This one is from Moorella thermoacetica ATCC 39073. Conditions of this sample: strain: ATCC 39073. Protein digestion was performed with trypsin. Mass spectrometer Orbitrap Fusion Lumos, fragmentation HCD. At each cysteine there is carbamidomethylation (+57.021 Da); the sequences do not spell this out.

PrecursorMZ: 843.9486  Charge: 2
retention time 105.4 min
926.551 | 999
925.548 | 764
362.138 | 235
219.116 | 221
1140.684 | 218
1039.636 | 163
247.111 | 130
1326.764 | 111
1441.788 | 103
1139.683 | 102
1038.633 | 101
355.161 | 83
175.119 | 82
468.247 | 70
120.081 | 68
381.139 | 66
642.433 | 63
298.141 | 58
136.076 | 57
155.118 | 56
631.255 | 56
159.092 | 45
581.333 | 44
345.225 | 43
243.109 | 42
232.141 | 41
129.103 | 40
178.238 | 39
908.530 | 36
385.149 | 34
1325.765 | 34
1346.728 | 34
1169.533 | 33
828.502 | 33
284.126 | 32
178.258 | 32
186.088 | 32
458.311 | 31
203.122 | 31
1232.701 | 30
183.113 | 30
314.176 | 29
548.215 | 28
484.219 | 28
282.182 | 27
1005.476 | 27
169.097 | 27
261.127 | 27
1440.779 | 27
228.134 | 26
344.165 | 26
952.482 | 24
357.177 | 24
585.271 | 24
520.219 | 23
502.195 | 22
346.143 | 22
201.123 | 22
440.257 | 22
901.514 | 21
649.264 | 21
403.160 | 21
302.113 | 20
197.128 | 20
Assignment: M[+15.9949]VDWTIPGEAIILGR (very high, 99%)
Formula: C76H123N19O22S; Precursor error: +0.9 ppm; Matched intensity: 50%; Bonds covered: 11 of 14; Stretches of unproven order: M1-V2, G8-E9, A10-I11
Labelled peaks: Imm-W 159.09, y1 175.12, b2-CH4SO 183.11, a2 219.12, y2 232.14, b2 247.11, internal-PGE 284.13, b3-CH4SO 298.14, internal-DW 302.11, y3 345.23, internal-PGEA 355.16, b3 362.14, internal-DWT-H2O 385.15, internal-DWT 403.16, y4 458.31, internal-PGEAI 468.25, b4-CH4SO 484.22, a4 520.22, b4 548.22, internal-PGEAII 581.33, b5-CH4SO 585.27, b5-H2O 631.26, y6 642.43, b5 649.26, y8 828.50, y9-NH3 908.53, y9 925.55, y10 1038.63, y11 1139.68, y12 1325.77, y13 1440.78